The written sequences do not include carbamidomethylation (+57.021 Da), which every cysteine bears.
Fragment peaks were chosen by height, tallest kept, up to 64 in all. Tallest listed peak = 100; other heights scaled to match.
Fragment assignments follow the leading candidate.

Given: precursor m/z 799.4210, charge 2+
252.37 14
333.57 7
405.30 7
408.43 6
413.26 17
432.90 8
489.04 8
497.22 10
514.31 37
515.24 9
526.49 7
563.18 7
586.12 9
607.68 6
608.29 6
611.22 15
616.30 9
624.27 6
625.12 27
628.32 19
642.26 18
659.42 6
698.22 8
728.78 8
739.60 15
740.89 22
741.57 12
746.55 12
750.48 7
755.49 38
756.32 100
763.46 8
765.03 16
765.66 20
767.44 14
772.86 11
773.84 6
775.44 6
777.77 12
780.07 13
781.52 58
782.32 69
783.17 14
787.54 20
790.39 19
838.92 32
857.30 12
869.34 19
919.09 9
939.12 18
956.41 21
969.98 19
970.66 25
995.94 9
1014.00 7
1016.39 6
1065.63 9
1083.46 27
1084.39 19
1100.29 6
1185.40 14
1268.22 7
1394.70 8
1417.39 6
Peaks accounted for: 413.26: y3, 514.31: y4, 642.26: y5, 869.34: y7, 970.66: y8, 1083.46: y9, 628.32: b6, 857.30: b8, 956.41: b9, 1185.40: b11, 1417.39: b13, 624.27: y5-H2O, 611.22: b6-NH3, 497.22: b5-H2O or y4-NH3, 790.39: p-H2O^2
Peptide matches: {"DNTALLTQVQTTMR[Label:13C(6)]": "99%"}
Mods: a heavy SILAC label on R14; Molecular formula: C59[13C]6H114N20O24S; Monoisotopic mass: 1596.8237 Da; Precursor error: +2.4 ppm; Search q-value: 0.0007; Protein: Dynactin subunit 2 (Dctn2, Q99KJ8); Position in protein: 367-380; Organism: Mus musculus; Neutral mass: 1596.827 Da

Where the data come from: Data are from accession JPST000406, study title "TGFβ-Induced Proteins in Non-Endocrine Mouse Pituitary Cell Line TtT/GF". The sample originates from Mus musculus. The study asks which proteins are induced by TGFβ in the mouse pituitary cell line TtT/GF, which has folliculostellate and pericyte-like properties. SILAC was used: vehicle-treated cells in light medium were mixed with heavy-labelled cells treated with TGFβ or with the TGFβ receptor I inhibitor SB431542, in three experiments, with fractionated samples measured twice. Sample conditions: strain: TtT/GF; material: cultured cells; silac mix: vehicle (light) and TGFβ (heavy); fraction: fraction 6. The protease used was trypsin. These spectra were measured on LTQ Orbitrap. Fragments were measured at unit resolution, so match them within 0.5 m/z.